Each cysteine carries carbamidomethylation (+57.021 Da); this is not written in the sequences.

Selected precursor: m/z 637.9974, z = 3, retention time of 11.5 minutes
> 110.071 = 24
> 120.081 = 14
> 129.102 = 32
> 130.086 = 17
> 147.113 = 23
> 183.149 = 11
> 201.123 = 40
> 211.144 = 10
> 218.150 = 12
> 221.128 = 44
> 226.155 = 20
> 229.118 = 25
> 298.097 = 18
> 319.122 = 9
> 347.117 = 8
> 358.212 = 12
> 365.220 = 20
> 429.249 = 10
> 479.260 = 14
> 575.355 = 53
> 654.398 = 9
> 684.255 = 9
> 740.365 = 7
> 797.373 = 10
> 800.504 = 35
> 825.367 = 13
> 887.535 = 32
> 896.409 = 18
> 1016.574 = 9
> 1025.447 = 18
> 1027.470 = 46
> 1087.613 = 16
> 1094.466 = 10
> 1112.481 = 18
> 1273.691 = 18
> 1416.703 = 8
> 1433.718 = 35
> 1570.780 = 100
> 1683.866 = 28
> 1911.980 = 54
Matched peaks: 147.113: y1 +K | 218.150: y2 +A | 365.220: y3 +F | 575.355: y5 +PI | 800.504: y7 +PK | 887.535: y8 +S | 1016.574: y9 +E | 1087.613: y10 +A | 1273.691: y11 +W | 1433.718: y12 +C | 1570.780: y13 +H | 1683.866: y14 +I | 229.118: b2 +DL | 479.260: b4 +IH | 825.367: b6 +CW | 896.409: b7 +A | 1025.447: b8 +E | 1112.481: b9 +S | 129.102: y1-H2O | 130.086: y1-NH3 | 1416.703: y12-NH3 | 1094.466: b9-H2O | 201.123: a2 | 797.373: a6 | 1911.980: parent | 183.149: int PI-CO | 211.144: int PI | 226.155: int PK | 298.097: int HC | 319.122: int CW-CO | 347.117: int CW | 358.212: int PIF | 429.249: int PIFA | 654.398: int PKPIFA | 110.071: imm. H | 120.081: imm. F
Proposed sequence: DLIHCWAESPKPIFAK 99%
Mods: only the fixed ones | Monoisotopic mass: 1910.9713 Da | Precursor mass error: -0.5 ppm | Order taken from the database: D1-L2, P10-K11, P12-I13

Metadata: Sample details: material: cells. The digest was prepared with trypsin. Spectra were acquired on Orbitrap Fusion Lumos.